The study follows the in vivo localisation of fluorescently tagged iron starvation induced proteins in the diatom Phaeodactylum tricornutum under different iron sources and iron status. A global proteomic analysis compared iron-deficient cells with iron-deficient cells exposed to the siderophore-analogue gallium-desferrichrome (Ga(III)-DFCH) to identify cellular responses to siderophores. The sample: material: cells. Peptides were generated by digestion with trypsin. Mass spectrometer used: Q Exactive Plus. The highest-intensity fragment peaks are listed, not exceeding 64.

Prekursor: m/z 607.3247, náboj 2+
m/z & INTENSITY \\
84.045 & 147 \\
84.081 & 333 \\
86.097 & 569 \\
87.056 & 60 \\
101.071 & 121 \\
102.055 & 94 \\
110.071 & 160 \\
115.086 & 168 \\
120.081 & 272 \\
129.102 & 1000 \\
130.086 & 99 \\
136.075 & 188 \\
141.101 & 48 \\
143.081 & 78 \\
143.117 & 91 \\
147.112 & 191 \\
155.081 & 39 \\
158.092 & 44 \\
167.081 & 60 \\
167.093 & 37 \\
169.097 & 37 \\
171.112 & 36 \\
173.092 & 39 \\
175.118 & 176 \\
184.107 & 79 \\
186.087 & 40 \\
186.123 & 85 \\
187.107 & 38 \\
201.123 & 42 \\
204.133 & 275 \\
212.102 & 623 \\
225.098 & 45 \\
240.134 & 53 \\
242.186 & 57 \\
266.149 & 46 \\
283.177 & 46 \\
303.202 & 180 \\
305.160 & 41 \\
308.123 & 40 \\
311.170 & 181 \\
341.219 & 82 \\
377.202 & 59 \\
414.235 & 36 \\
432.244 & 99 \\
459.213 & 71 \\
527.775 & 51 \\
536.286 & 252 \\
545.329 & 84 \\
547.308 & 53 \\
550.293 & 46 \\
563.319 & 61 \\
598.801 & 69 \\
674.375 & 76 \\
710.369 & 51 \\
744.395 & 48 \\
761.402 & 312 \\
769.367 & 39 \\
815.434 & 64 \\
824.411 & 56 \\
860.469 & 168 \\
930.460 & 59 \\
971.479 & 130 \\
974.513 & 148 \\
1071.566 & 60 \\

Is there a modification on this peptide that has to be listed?
No, none to report.

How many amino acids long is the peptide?
Residues: 12.

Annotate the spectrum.
* 147.112 = y1 +K
* 204.133 = y2 +G
* 303.202 = y3 +V
* 432.244 = y4 +E
* 545.329 = y5 +I
* 674.375 = y6 +E
* 761.402 = y7 +S
* 860.469 = y8 +V
* 974.513 = y9 +N
* 1071.566 = y10 +P
* 536.286 = y10^2
* 143.081 = b2 +AA
* 240.134 = b3 +P
* 129.102 = y1-H2O
* 130.086 = y1-NH3
* 186.123 = y2-H2O
* 187.107 = y2-NH3
* 414.235 = y4-H2O
* 527.775 = y10-NH3^2
* 115.086 = a2
* 311.170 = internal-PNV
* 84.045 = imm(E-H2O)
* 84.081 = imm(K-NH3)
* 86.097 = imm(L/I)
* 87.056 = imm(N)
* 102.055 = imm(E)

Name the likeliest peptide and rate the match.
- AAPNVSEIEVGK [99%]

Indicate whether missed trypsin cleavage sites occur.
None present.

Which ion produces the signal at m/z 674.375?
m/z: 674.375 | Ion: y6 | Description: the last 6 residues (EIEVGK), charge 1+

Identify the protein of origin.
Protein transport protein SEC23 (PTTT1_LOCUS1676, A0A8J9RXX2), residues 104 to 115.